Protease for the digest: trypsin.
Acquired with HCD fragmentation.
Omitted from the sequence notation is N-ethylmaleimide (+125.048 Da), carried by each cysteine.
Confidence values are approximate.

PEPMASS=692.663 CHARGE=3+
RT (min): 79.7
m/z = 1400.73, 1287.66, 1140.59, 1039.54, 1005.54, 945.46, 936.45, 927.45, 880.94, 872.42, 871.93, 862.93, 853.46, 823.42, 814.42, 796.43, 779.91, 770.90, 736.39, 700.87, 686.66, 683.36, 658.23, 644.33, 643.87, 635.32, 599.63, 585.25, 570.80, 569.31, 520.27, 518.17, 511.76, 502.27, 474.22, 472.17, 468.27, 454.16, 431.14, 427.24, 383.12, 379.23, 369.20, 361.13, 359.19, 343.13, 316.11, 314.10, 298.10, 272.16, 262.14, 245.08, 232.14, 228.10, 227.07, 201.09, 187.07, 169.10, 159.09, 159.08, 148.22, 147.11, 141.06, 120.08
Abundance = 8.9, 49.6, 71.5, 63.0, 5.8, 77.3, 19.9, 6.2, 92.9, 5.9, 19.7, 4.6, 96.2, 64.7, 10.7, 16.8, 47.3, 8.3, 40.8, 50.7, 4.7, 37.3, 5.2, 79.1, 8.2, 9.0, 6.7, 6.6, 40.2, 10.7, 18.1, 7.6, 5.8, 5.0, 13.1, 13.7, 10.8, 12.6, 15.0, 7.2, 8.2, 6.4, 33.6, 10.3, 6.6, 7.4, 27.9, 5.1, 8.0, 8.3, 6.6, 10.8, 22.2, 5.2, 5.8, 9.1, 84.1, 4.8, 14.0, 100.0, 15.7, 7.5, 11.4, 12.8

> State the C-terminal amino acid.
Arginine, i.e. R.

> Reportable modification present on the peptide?
No, nothing to report.

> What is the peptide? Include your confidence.
- DAEDSSALFTWGLNTVHGR | 99%

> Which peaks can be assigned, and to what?
120.08 imm. F | 159.08 a2 | 159.09 imm. W | 187.07 b2 | 201.09 int(AE) | 227.07 int(ED-18) | 232.14 y2 | 245.08 int(ED) | 272.16 int(SAL) | 298.10 b3-18 | 316.11 b3 | 359.19 int(SSAL) | 361.13 int(DSSA) | 369.20 y3 | 427.24 y8^2 | 431.14 b4 | 468.27 y4 | 511.76 y9-17^2 | 518.17 b5 | 520.27 y9^2 | 569.31 y5 | 570.80 y10^2 | 635.32 y11-18^2 | 644.33 y11^2 | 658.23 b7-18 | 683.36 y6 | 686.66 precursor-18^3 | 700.87 y12^2 | 736.39 y13^2 | 770.90 y14-18^2 | 779.91 y14^2 | 796.43 y7 | 814.42 y15-18^2 | 823.42 y15^2 | 853.46 y8 | 871.93 y16-18^2 | 872.42 y16-17^2 | 880.94 y16^2 | 936.45 y17-18^2 | 945.46 y17^2 | 1039.54 y9 | 1140.59 y10 | 1287.66 y11